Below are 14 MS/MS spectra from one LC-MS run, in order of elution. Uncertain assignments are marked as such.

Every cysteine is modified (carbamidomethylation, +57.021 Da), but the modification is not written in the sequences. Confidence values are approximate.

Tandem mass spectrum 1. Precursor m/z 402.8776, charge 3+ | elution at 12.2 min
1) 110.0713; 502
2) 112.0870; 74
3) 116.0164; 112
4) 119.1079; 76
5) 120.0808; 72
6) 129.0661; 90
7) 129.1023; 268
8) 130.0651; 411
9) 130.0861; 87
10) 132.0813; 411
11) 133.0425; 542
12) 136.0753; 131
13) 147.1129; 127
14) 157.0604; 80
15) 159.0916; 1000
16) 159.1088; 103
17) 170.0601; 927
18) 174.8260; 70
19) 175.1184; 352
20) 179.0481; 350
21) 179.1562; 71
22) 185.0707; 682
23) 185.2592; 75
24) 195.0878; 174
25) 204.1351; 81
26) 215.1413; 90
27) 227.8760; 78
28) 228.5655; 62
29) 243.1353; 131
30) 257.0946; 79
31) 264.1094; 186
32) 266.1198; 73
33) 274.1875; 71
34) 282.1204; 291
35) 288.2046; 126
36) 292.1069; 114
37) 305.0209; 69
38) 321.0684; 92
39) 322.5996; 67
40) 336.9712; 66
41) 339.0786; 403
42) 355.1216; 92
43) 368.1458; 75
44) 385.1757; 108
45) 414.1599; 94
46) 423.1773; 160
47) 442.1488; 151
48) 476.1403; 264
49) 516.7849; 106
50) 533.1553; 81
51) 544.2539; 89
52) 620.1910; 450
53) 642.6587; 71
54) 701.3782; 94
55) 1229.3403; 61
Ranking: unknown

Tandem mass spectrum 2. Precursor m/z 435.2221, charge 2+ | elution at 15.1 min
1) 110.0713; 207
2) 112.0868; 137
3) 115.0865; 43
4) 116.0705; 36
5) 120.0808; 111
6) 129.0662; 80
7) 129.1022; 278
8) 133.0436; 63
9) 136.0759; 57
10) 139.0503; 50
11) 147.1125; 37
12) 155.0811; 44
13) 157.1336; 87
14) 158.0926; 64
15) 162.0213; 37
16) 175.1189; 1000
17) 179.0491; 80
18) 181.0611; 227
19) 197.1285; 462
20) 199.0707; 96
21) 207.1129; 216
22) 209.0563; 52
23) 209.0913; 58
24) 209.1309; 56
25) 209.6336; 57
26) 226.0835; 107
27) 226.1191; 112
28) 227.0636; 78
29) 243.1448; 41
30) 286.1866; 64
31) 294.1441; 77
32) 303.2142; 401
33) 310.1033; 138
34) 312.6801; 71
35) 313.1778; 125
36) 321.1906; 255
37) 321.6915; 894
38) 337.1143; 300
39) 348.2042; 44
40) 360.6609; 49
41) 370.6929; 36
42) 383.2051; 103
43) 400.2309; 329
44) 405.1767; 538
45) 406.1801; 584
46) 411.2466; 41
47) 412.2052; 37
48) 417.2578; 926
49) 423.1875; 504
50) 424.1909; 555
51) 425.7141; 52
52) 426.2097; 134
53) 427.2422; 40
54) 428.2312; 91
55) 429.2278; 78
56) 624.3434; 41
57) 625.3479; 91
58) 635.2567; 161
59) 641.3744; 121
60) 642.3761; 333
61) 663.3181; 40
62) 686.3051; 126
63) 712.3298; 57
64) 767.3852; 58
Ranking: no peptide assigned

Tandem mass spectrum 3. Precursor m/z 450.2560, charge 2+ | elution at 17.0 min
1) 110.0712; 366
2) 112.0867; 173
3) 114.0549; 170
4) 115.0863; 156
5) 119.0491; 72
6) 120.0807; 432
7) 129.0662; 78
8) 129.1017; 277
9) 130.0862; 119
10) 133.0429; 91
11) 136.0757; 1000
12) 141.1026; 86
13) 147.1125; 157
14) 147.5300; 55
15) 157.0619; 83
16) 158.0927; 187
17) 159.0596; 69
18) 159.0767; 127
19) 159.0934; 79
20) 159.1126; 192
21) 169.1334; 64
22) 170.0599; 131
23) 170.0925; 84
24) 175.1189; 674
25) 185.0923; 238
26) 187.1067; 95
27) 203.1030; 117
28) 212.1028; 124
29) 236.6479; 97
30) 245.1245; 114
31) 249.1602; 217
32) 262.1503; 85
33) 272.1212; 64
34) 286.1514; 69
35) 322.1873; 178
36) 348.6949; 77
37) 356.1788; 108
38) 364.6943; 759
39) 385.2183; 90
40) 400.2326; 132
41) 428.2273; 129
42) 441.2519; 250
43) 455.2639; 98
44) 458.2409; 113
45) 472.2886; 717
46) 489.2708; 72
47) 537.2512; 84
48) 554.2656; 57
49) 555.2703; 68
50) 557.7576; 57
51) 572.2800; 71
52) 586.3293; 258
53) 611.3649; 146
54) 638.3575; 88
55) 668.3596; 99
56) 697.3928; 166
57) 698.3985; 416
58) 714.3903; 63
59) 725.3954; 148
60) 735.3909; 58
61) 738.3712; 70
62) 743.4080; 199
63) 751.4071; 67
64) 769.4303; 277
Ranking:
1) [+42.0106]-AASRPLSR [high, 85%]
PTMs: acetylation on the N-terminus; Formula: C37H66N14O12; From protein: Oxaloacetate tautomerase FAHD1, mitochondrial (FAHD1, Q6P587)
Annotated peaks:
1) 110.0712; 366 = unknown
2) 112.0867; 173 = immonium R-NH3
3) 114.0549; 170 = b1
4) 115.0863; 156 = unknown
5) 119.0491; 72 = unknown
6) 120.0807; 432 = unknown
7) 129.0662; 78 = unknown
8) 129.1017; 277 = unknown
9) 130.0862; 119 = unknown
10) 133.0429; 91 = unknown
11) 136.0757; 1000 = unknown
12) 141.1026; 86 = unknown
13) 147.1125; 157 = unknown
14) 147.5300; 55 = unknown
15) 157.0619; 83 = unknown
16) 158.0927; 187 = y1-NH3
17) 159.0596; 69 = unknown
18) 159.0767; 127 = unknown
19) 159.0934; 79 = unknown
20) 159.1126; 192 = unknown
21) 169.1334; 64 = unknown
22) 170.0599; 131 = unknown
23) 170.0925; 84 = unknown
24) 175.1189; 674 = y1
25) 185.0923; 238 = b2
26) 187.1067; 95 = unknown
27) 203.1030; 117 = unknown
28) 212.1028; 124 = unknown
29) 236.6479; 97 = y4^2+
30) 245.1245; 114 = y2-NH3
31) 249.1602; 217 = unknown
32) 262.1503; 85 = y2
33) 272.1212; 64 = b3
34) 286.1514; 69 = unknown
35) 322.1873; 178 = unknown
36) 348.6949; 77 = unknown
37) 356.1788; 108 = unknown
38) 364.6943; 759 = unknown
39) 385.2183; 90 = y7-NH3^2+
40) 400.2326; 132 = a4
41) 428.2273; 129 = b4
42) 441.2519; 250 = precursor-H2O^2+
43) 455.2639; 98 = y4-NH3
44) 458.2409; 113 = unknown
45) 472.2886; 717 = y4
46) 489.2708; 72 = unknown
47) 537.2512; 84 = unknown
48) 554.2656; 57 = unknown
49) 555.2703; 68 = unknown
50) 557.7576; 57 = unknown
51) 572.2800; 71 = unknown
52) 586.3293; 258 = unknown
53) 611.3649; 146 = y5-NH3
54) 638.3575; 88 = b6
55) 668.3596; 99 = unknown
56) 697.3928; 166 = unknown
57) 698.3985; 416 = y6-NH3
58) 714.3903; 63 = unknown
59) 725.3954; 148 = b7
60) 735.3909; 58 = unknown
61) 738.3712; 70 = unknown
62) 743.4080; 199 = unknown
63) 751.4071; 67 = unknown
64) 769.4303; 277 = y7-NH3

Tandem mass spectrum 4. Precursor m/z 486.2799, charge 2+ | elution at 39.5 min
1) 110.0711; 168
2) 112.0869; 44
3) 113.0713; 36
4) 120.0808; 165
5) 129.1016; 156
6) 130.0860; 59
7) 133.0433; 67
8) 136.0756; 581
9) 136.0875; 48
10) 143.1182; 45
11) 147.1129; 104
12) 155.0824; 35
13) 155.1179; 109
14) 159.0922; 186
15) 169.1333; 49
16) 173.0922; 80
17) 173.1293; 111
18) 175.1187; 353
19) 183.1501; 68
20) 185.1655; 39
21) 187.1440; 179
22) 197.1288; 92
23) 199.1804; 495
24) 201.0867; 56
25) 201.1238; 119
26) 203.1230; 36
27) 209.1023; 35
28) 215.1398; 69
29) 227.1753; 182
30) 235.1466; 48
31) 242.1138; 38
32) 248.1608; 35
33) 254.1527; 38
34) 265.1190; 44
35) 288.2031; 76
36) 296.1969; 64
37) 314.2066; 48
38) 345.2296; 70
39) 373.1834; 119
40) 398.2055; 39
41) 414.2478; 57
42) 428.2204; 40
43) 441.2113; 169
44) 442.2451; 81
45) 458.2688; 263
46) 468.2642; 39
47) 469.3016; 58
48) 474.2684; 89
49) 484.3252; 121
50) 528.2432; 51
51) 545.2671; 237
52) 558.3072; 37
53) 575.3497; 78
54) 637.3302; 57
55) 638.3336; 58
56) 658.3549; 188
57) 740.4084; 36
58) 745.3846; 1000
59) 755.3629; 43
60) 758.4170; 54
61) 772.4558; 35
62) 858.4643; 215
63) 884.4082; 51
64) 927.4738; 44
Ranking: no reliable match

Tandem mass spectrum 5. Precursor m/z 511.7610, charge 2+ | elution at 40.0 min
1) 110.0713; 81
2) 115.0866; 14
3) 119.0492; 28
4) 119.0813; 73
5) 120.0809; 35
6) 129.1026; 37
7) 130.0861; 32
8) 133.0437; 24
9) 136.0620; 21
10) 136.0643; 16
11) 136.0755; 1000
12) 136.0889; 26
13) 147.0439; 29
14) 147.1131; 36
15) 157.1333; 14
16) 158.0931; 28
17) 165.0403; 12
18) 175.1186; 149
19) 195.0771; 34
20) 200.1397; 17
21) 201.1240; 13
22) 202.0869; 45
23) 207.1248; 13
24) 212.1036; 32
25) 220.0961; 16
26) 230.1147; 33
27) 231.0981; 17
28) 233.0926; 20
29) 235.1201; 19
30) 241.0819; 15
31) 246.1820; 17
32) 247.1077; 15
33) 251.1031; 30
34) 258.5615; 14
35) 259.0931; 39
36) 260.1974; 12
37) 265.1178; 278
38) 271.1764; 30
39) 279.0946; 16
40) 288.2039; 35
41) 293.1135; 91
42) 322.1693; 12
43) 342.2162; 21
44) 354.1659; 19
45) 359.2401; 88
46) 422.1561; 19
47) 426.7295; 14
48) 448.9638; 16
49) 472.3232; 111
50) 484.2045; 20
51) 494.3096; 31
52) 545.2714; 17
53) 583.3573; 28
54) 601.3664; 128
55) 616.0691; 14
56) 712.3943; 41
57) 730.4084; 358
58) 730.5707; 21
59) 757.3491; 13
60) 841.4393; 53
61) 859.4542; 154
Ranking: unknown

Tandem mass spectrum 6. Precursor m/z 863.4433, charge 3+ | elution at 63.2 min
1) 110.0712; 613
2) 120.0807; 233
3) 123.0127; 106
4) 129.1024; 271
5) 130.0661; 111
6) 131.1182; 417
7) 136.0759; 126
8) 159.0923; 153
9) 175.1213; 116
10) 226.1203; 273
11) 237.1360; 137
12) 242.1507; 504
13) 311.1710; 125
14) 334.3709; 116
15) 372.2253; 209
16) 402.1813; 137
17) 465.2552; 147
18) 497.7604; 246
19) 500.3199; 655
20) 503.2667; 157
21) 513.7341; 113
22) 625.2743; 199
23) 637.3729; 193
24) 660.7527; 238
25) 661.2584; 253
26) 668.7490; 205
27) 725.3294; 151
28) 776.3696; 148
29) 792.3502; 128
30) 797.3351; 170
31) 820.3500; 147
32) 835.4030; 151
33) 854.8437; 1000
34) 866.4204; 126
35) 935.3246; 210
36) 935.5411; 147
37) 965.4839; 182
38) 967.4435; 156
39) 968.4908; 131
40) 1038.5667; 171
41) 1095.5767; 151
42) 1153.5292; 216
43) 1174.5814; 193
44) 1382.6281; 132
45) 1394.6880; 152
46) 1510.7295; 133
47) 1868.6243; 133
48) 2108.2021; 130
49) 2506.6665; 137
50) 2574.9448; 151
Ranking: no reliable match

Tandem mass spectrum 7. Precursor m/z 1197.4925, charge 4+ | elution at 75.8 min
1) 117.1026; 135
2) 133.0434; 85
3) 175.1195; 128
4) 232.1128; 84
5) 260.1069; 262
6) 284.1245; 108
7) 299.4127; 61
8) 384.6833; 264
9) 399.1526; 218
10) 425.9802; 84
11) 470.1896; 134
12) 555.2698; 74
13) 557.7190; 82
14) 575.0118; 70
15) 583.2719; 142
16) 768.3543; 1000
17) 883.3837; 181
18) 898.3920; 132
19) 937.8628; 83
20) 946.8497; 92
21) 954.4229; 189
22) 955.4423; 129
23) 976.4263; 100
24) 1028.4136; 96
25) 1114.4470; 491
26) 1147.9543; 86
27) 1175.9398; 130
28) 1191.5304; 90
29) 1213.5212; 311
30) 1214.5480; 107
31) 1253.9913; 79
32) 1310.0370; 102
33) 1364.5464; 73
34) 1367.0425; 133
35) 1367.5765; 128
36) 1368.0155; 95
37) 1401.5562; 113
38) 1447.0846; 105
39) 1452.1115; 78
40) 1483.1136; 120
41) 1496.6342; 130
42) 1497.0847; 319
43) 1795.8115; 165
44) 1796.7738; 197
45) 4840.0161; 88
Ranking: not identified

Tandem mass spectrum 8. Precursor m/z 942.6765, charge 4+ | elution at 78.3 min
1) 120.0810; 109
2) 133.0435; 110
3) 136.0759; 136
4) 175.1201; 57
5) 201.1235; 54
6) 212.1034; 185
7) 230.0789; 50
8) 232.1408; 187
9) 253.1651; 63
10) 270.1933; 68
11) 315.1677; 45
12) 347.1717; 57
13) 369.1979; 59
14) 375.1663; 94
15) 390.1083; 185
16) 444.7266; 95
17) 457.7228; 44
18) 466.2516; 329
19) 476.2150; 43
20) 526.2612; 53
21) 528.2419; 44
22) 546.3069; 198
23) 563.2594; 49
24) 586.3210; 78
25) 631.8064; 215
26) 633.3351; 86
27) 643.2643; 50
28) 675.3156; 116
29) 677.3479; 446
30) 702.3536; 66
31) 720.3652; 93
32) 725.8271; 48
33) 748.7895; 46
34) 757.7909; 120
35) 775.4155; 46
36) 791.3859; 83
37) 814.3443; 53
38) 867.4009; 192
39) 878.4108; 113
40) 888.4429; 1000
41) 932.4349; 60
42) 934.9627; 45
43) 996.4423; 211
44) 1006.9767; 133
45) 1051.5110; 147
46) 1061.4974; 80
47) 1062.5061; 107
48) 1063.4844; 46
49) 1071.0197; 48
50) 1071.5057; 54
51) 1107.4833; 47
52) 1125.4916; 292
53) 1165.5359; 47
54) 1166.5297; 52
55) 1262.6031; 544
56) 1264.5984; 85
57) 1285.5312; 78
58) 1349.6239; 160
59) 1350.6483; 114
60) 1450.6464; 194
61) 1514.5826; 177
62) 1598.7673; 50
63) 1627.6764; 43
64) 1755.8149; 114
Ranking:
1) LRFESSM[+15.9949]EECGGDLQGSIGTFTSPNYPNPNPHGR [very high, 99%]
PTMs: oxidation on M7; Formula: C159H239N47O56S2; From protein: Cubilin (CUBN, O60494)
Annotated peaks:
1) 120.0810; 109 = immonium F
2) 133.0435; 110 = immonium C(cam)
3) 136.0759; 136 = immonium Y
4) 175.1201; 57 = y1
5) 201.1235; 54 = internal SI
6) 212.1034; 185 = internal PN
7) 230.0789; 50 = internal GGD
8) 232.1408; 187 = y2
9) 253.1651; 63 = b2-NH3
10) 270.1933; 68 = b2
11) 315.1677; 45 = internal GSIG
12) 347.1717; 57 = unknown
13) 369.1979; 59 = y3
14) 375.1663; 94 = internal PNY
15) 390.1083; 185 = internal CGGD
16) 444.7266; 95 = y8^2+
17) 457.7228; 44 = unknown
18) 466.2516; 329 = y4
19) 476.2150; 43 = unknown
20) 526.2612; 53 = y9^2+
21) 528.2419; 44 = unknown
22) 546.3069; 198 = b4
23) 563.2594; 49 = y5-NH3
24) 586.3210; 78 = unknown
25) 631.8064; 215 = y11^2+
26) 633.3351; 86 = b5
27) 643.2643; 50 = b10^2+
28) 675.3156; 116 = y12^2+
29) 677.3479; 446 = y6
30) 702.3536; 66 = b6-H2O
31) 720.3652; 93 = b6
32) 725.8271; 48 = unknown
33) 748.7895; 46 = b13-H2O^2+
34) 757.7909; 120 = b13^2+
35) 775.4155; 46 = unknown
36) 791.3859; 83 = y7
37) 814.3443; 53 = b14^2+
38) 867.4009; 192 = b7
39) 878.4108; 113 = y16^2+
40) 888.4429; 1000 = y8
41) 932.4349; 60 = unknown
42) 934.9627; 45 = y17^2+
43) 996.4423; 211 = b8
44) 1006.9767; 133 = y19^2+
45) 1051.5110; 147 = y9
46) 1061.4974; 80 = unknown
47) 1062.5061; 107 = y20-NH3^2+
48) 1063.4844; 46 = unknown
49) 1071.0197; 48 = y20^2+
50) 1071.5057; 54 = unknown
51) 1107.4833; 47 = b9-H2O
52) 1125.4916; 292 = b9
53) 1165.5359; 47 = y10
54) 1166.5297; 52 = y10 13C
55) 1262.6031; 544 = y11
56) 1264.5984; 85 = unknown
57) 1285.5312; 78 = b10
58) 1349.6239; 160 = y12
59) 1350.6483; 114 = unknown
60) 1450.6464; 194 = unknown
61) 1514.5826; 177 = b13
62) 1598.7673; 50 = unknown
63) 1627.6764; 43 = b14
64) 1755.8149; 114 = y16

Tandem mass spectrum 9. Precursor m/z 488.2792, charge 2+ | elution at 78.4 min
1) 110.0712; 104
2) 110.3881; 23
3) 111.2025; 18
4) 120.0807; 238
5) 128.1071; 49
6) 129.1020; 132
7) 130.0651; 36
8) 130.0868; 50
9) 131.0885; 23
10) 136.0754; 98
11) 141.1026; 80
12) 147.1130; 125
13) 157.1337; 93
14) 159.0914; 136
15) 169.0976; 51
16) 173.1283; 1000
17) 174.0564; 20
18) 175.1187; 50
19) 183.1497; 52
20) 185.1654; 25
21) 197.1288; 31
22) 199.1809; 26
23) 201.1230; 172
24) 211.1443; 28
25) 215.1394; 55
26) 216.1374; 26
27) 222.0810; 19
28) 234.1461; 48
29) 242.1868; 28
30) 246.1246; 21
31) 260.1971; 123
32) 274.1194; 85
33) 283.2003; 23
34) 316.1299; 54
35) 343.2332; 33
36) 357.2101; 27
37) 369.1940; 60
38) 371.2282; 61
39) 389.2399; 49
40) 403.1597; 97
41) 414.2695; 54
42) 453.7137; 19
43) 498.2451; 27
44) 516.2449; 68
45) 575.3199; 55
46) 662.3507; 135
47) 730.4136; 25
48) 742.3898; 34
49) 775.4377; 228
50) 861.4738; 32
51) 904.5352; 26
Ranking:
1) SILSWELK [high, 95%]
PTMs: none; Formula: C46H74N10O13; From protein: Interferon alpha/beta receptor 2 (IFNAR2, P48551)
Annotated peaks:
1) 110.0712; 104 = unknown
2) 110.3881; 23 = unknown
3) 111.2025; 18 = unknown
4) 120.0807; 238 = unknown
5) 128.1071; 49 = unknown
6) 129.1020; 132 = y1-H2O
7) 130.0651; 36 = unknown
8) 130.0868; 50 = y1-NH3
9) 131.0885; 23 = unknown
10) 136.0754; 98 = unknown
11) 141.1026; 80 = unknown
12) 147.1130; 125 = y1
13) 157.1337; 93 = unknown
14) 159.0914; 136 = immonium W
15) 169.0976; 51 = unknown
16) 173.1283; 1000 = a2
17) 174.0564; 20 = unknown
18) 175.1187; 50 = unknown
19) 183.1497; 52 = unknown
20) 185.1654; 25 = unknown
21) 197.1288; 31 = unknown
22) 199.1809; 26 = unknown
23) 201.1230; 172 = b2
24) 211.1443; 28 = unknown
25) 215.1394; 55 = unknown
26) 216.1374; 26 = unknown
27) 222.0810; 19 = unknown
28) 234.1461; 48 = unknown
29) 242.1868; 28 = y2-H2O
30) 246.1246; 21 = internal SW-CO
31) 260.1971; 123 = y2
32) 274.1194; 85 = internal SW
33) 283.2003; 23 = unknown
34) 316.1299; 54 = internal WE
35) 343.2332; 33 = unknown
36) 357.2101; 27 = unknown
37) 369.1940; 60 = unknown
38) 371.2282; 61 = y3-H2O
39) 389.2399; 49 = y3
40) 403.1597; 97 = internal SWE
41) 414.2695; 54 = unknown
42) 453.7137; 19 = unknown
43) 498.2451; 27 = unknown
44) 516.2449; 68 = internal LSWE
45) 575.3199; 55 = y4
46) 662.3507; 135 = y5
47) 730.4136; 25 = unknown
48) 742.3898; 34 = unknown
49) 775.4377; 228 = y6
50) 861.4738; 32 = unknown
51) 904.5352; 26 = unknown

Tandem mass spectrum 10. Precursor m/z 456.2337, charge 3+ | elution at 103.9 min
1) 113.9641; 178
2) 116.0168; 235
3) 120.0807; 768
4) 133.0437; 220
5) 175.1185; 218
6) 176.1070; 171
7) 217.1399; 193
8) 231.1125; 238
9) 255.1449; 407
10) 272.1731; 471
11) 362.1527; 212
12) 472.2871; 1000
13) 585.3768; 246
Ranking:
1) FTMLECLSLPR [high, 90%]
PTMs: only the fixed ones; Formula: C60H99N15O17S2; From protein: Ephrin type-B receptor 4 (EPHB4, P54760)
Annotated peaks:
1) 113.9641; 178 = unknown
2) 116.0168; 235 = unknown
3) 120.0807; 768 = immonium F
4) 133.0437; 220 = immonium C(cam)
5) 175.1185; 218 = y1
6) 176.1070; 171 = unknown
7) 217.1399; 193 = unknown
8) 231.1125; 238 = b2-H2O
9) 255.1449; 407 = y2-NH3
10) 272.1731; 471 = y2
11) 362.1527; 212 = b3-H2O
12) 472.2871; 1000 = y4
13) 585.3768; 246 = y5

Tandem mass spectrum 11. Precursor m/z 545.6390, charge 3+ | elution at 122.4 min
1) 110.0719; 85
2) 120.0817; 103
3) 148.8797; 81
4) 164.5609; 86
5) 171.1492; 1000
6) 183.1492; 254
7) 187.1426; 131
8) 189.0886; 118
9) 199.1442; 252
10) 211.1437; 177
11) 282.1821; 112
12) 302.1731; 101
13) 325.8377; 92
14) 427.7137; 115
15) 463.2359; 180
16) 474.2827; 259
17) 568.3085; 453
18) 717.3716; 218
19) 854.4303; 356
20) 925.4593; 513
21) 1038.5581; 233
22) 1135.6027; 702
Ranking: no confident match

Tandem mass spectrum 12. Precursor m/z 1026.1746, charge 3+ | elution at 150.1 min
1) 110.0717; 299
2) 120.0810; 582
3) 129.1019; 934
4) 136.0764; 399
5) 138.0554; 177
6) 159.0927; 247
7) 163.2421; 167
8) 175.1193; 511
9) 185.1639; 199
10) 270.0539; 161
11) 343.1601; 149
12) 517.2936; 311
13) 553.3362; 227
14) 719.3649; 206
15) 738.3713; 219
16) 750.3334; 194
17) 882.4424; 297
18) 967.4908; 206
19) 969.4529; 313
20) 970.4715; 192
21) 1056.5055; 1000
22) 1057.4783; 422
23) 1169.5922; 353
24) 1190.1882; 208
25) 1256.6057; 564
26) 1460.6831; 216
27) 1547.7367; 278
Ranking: none found

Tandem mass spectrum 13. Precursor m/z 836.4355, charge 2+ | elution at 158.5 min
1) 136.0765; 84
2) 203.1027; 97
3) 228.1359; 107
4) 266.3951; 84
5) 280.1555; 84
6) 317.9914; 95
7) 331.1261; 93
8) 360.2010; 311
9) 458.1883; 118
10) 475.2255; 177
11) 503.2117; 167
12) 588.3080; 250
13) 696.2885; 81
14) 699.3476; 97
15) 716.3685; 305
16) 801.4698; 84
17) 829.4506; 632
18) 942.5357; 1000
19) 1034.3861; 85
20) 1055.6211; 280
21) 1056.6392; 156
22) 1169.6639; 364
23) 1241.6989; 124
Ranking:
1) NRCADLTAVDPVRGK [low, 45%]
Annotated peaks:
1) 136.0765; 84 = unknown
2) 203.1027; 97 = unknown
3) 228.1359; 107 = unknown
4) 266.3951; 84 = unknown
5) 280.1555; 84 = unknown
6) 317.9914; 95 = unknown
7) 331.1261; 93 = unknown
8) 360.2010; 311 = unknown
9) 458.1883; 118 = unknown
10) 475.2255; 177 = unknown
11) 503.2117; 167 = unknown
12) 588.3080; 250 = unknown
13) 696.2885; 81 = unknown
14) 699.3476; 97 = unknown
15) 716.3685; 305 = unknown
16) 801.4698; 84 = unknown
17) 829.4506; 632 = unknown
18) 942.5357; 1000 = y9
19) 1034.3861; 85 = unknown
20) 1055.6211; 280 = y10
21) 1056.6392; 156 = unknown
22) 1169.6639; 364 = unknown
23) 1241.6989; 124 = y12

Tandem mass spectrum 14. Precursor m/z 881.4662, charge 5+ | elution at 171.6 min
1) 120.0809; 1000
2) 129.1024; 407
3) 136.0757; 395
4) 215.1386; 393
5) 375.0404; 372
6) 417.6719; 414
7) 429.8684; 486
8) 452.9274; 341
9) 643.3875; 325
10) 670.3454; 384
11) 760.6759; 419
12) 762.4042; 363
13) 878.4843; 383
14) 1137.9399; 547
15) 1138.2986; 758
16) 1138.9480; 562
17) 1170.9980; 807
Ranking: no reliable match

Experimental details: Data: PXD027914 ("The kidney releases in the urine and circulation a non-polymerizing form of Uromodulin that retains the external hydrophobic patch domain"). Sampled organism(s): Homo sapiens. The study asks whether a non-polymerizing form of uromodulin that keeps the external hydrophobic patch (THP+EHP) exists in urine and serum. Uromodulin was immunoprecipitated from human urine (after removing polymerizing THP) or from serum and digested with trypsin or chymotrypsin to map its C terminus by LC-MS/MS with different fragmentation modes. Experimental condition: material: urine; method: Orbitrap Exploris 480, FAIMS 3 compensation voltages, 180 min gradient. Proteins were subjected to digestion with trypsin. MS2 fragmentation method: HCD.